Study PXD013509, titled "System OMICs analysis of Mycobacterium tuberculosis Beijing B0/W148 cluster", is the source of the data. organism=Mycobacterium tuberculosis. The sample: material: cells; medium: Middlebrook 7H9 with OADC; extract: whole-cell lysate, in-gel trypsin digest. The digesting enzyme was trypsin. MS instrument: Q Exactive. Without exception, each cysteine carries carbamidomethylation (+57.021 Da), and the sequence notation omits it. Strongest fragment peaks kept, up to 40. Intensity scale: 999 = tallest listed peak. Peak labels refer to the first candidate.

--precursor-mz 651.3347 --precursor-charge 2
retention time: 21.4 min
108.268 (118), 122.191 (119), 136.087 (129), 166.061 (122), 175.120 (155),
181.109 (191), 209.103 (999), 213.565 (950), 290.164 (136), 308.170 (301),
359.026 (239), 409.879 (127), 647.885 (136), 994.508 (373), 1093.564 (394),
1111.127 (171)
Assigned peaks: 175.120 is y1; 994.508 is y10; 1093.564 is y11; 209.103 is b2; 308.170 is b3; 290.164 is b3-H2O; 181.109 is a2
Peptide call: AHVGTMSATLASR
ID confidence: very likely
PTMs: none
Bonds covered: 3 of 12
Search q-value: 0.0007
Source protein: ATP synthase subunit b (atpF, P9WPV5)
Observed mass: 1300.655 Da
Stretches of unproven order: A1-H2, G4-S12